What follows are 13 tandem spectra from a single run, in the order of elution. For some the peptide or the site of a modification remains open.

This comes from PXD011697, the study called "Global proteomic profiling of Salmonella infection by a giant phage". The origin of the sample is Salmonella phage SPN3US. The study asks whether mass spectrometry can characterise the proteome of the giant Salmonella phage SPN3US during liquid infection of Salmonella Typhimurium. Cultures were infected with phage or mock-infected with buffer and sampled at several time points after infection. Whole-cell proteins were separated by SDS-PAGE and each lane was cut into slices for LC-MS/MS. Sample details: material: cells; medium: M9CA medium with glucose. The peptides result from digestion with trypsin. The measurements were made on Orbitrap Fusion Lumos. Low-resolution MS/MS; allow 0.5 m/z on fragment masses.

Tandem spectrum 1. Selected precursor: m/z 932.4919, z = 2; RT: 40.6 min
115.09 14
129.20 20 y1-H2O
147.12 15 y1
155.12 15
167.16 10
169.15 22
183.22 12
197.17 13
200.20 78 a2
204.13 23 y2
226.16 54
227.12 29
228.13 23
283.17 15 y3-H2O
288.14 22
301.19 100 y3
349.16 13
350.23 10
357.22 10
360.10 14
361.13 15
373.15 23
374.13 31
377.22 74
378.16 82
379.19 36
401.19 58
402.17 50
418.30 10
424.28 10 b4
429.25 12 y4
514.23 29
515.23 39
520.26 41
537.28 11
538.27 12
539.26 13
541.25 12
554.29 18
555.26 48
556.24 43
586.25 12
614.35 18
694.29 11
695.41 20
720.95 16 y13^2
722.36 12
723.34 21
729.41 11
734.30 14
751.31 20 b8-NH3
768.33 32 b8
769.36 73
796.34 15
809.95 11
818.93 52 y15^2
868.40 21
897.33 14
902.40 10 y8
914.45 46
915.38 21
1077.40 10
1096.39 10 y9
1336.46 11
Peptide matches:
* NIPVGSTVH(+57.02)NVEMKPGK - low
* NIPVGSTVHNVEMK(+57.02)PGK - very low

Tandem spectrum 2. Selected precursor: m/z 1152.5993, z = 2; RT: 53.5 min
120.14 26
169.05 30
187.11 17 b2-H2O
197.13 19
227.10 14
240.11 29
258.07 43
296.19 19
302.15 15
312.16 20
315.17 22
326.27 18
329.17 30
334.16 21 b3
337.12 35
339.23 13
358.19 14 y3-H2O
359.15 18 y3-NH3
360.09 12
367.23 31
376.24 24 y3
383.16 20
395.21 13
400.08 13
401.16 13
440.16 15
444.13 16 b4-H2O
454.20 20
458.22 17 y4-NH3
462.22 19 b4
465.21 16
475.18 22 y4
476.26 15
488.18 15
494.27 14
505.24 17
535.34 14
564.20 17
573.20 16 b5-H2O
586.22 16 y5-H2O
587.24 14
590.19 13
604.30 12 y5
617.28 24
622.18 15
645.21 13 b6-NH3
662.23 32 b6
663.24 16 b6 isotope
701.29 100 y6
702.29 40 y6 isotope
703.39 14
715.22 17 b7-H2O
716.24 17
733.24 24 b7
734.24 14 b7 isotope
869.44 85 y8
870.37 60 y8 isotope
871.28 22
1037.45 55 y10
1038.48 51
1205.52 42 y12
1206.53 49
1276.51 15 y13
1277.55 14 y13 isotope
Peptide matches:
* FGQ(+0.98)QEAAPVVAPAPAPAPEVQTK - moderate
* FGQQ(+0.98)EAAPVVAPAPAPAPEVQTK - very low

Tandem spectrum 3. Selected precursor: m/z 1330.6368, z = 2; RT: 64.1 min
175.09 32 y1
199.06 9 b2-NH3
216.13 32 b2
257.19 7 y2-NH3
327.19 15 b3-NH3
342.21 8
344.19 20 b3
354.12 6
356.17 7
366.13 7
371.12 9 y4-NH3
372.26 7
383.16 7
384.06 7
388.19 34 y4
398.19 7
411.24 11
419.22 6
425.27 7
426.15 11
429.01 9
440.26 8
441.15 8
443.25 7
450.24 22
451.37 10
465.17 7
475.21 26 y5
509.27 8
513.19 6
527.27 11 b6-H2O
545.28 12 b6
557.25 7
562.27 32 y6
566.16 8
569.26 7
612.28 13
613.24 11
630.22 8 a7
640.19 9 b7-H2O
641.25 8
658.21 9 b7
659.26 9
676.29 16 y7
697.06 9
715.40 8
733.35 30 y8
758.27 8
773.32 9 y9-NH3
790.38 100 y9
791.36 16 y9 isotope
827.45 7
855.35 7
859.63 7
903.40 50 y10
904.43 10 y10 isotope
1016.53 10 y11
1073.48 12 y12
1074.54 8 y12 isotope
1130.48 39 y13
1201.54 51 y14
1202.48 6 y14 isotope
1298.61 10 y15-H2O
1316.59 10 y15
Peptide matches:
* SQQSGGLGGSGGLGGGSN(+0.98)AGGLLGGNSSGGVR - high
Formula: C104H174N38O44
Backbone bonds with an ion: 17 of 31
Protein: Uncharacterized protein (SPN3US_0078, G5DEH1)
Protein's organism: Salmonella phage

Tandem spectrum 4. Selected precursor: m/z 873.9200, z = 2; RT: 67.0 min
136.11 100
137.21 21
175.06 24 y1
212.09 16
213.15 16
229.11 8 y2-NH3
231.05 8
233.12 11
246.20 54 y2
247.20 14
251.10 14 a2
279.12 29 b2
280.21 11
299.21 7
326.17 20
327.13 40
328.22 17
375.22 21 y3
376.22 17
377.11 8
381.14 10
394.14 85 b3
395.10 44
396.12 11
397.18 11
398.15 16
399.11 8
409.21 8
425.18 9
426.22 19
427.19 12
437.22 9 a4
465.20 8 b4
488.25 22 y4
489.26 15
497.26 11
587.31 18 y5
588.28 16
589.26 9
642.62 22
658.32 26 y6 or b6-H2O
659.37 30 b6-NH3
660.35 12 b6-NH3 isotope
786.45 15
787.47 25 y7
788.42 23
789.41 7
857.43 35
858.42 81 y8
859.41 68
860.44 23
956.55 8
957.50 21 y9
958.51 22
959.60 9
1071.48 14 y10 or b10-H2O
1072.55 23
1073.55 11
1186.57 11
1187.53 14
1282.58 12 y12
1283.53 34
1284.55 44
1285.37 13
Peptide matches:
* YDDAPNNVAQ(+0.98)AVIEAR - low
* YDDAPNN(+0.98)VAQAVIEAR - very low

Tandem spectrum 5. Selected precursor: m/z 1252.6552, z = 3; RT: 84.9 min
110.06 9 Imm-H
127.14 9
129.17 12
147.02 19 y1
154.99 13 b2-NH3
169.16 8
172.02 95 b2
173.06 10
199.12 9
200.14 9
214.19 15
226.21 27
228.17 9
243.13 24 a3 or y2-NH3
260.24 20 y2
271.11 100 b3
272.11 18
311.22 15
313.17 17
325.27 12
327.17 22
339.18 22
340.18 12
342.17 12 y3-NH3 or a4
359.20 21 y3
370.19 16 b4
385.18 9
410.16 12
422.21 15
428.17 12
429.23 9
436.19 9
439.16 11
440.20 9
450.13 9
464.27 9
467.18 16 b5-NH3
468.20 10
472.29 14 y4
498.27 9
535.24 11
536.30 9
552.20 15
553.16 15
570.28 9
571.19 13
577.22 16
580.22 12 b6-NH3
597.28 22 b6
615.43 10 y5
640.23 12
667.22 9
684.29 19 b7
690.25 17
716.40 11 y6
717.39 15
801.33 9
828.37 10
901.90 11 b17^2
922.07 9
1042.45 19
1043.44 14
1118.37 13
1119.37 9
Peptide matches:
* GNVVNLSLGFSHPVDHQLPAGITAEC(+57.02)PTQTE(+14.02)IVLK - low

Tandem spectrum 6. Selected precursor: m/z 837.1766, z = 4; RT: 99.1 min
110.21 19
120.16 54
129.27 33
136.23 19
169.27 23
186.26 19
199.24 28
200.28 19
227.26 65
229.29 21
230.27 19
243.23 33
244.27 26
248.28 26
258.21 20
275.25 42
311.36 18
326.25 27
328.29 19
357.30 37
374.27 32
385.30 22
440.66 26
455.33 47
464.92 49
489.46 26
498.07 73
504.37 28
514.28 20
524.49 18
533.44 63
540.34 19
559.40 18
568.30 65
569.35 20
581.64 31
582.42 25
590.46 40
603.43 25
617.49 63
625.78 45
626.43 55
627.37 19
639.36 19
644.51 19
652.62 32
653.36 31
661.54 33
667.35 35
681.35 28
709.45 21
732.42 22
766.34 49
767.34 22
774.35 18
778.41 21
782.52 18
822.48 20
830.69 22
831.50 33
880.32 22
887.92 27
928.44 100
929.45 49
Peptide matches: not identified

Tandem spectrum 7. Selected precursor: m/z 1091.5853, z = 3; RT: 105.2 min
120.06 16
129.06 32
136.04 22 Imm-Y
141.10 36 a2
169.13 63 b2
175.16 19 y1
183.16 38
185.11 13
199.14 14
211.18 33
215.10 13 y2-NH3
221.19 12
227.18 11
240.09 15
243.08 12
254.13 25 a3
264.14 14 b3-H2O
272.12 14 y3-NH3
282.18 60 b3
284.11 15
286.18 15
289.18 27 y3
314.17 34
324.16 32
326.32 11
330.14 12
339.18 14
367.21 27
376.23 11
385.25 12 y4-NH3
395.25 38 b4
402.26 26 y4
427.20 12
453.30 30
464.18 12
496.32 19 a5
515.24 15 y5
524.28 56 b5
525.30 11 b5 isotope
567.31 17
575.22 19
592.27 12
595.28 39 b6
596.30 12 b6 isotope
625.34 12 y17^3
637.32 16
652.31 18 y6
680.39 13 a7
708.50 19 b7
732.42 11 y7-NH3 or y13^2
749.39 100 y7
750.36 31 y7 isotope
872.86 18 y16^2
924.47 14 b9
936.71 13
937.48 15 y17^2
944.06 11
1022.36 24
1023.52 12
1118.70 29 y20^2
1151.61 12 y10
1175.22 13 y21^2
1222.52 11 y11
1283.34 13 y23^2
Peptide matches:
* APILEALTDLGYE(+14.02)KPSPIQAEC(+57.02)IPHLLGGR - moderate
* APILEALTDLGYEK(+14.02)PSPIQAEC(+57.02)IPHLLGGR - very low

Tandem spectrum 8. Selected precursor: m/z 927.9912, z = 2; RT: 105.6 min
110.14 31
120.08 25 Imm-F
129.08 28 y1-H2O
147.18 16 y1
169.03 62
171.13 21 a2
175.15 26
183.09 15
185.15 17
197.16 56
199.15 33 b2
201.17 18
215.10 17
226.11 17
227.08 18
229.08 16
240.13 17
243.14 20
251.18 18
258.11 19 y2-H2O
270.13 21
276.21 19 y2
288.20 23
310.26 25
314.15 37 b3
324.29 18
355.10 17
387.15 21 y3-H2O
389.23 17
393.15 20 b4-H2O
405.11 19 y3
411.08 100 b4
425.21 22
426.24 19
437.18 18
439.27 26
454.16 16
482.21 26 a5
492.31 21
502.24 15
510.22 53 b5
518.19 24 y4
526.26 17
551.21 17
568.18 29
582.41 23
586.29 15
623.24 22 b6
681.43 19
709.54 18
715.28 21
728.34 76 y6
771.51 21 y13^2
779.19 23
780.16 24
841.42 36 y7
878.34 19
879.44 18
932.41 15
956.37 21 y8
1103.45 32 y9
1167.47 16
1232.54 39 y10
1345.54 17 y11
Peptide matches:
* (+42.01)-VGDPVIEFDLPLLEEK - high
Formula: C86H135N17O28
Backbone bonds with an ion: 13 of 15

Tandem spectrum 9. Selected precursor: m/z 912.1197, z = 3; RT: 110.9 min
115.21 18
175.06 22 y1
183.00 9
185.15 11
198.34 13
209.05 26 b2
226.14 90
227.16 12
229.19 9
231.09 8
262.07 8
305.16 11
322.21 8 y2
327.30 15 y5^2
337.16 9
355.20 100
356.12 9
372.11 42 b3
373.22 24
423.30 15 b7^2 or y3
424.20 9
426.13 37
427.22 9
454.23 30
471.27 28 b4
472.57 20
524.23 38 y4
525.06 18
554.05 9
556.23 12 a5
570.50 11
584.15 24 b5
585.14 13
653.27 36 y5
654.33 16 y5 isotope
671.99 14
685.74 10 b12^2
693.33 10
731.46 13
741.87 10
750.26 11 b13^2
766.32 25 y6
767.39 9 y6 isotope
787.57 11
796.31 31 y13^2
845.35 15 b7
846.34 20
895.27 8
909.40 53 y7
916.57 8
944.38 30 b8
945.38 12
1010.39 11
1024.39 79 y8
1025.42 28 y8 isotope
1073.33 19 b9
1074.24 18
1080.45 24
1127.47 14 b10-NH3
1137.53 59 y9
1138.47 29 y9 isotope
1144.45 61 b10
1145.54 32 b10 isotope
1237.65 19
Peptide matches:
* AHYVLM(+15.99)NVEAPQEVIDE(+14.02)LETTFR - high
Formula: C121H188N30O40S
Backbone bonds with an ion: 18 of 22

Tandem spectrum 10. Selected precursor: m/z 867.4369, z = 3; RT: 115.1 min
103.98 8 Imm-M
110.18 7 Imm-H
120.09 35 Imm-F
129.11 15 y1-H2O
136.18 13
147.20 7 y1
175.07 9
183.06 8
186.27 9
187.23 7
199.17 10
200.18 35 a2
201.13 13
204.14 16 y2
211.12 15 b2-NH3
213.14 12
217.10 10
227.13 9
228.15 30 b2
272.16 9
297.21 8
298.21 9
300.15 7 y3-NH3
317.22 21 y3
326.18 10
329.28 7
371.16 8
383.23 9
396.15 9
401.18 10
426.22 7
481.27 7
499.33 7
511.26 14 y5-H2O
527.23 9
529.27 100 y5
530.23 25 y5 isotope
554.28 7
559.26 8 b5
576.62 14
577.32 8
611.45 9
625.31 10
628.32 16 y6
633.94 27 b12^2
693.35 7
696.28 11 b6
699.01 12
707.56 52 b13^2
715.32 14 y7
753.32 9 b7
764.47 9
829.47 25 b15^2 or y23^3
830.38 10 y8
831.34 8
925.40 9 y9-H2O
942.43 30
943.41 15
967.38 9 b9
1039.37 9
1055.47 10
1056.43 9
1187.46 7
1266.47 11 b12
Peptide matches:
* NIMEAHGLTNANFMIIN(+0.98)SVPDLGK - moderate
* NIMEAHGLTNANFMIINSVPDLGK at M+1 - very low
* NIMEAHGLTN(+0.98)ANFMIINSVPDLGK - very low
* NIMEAHGLTNAN(+0.98)FMIINSVPDLGK - very low
Protein: Uncharacterized protein (SPN3US_0022, G5DEB5)
Protein's organism: Salmonella phage

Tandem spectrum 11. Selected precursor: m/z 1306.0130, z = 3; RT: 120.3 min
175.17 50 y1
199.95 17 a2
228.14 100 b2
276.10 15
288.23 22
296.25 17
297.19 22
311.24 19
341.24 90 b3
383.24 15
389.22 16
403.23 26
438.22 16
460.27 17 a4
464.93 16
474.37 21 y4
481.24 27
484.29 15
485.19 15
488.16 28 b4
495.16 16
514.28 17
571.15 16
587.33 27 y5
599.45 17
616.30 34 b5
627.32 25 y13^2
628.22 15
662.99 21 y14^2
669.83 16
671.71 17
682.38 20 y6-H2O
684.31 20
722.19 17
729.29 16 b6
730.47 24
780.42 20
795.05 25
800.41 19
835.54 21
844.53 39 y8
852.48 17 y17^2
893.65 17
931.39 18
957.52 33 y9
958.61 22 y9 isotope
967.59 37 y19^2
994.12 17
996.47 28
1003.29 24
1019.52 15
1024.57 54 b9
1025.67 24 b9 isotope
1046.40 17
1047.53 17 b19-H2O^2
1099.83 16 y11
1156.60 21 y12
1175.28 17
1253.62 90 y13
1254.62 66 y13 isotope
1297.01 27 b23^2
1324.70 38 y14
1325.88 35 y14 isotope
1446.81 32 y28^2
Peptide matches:
* LNLFQLSAHPGIVQEGYDETDEIAPGAALGSLLLSVR plus a sodium ion in place of a proton (+21.982 Da), site not determined - high
Protein: Putative major capsid protein (SPN3US_0075, G5DEG8)
Protein's organism: Salmonella phage

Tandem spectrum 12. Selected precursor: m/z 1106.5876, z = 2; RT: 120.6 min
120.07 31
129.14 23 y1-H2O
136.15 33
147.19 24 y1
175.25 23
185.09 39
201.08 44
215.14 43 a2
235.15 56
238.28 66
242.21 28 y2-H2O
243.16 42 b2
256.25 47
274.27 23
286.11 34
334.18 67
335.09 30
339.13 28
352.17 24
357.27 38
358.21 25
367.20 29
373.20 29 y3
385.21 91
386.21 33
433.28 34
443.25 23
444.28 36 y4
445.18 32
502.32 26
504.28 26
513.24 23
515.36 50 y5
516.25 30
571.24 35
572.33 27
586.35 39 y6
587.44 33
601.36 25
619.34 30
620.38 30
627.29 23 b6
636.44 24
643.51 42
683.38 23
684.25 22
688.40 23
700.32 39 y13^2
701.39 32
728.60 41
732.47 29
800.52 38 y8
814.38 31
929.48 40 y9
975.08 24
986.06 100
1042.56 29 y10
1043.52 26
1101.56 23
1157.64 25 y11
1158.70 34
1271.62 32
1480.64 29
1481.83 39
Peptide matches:
* IQ(+0.98)PSAEGEELDLETLAAALLK - moderate

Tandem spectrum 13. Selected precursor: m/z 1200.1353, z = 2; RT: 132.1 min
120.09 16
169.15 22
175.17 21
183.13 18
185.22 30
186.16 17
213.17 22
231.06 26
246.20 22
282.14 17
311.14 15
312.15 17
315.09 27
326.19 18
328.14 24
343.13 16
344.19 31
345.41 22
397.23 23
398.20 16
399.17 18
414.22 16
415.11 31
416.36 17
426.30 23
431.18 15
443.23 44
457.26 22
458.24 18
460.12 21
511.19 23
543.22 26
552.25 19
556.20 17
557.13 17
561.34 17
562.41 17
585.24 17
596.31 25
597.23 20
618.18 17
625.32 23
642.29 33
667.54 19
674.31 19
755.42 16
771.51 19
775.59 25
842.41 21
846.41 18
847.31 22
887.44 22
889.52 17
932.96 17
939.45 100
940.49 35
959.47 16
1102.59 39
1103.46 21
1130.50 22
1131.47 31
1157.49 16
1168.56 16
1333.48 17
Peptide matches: unknown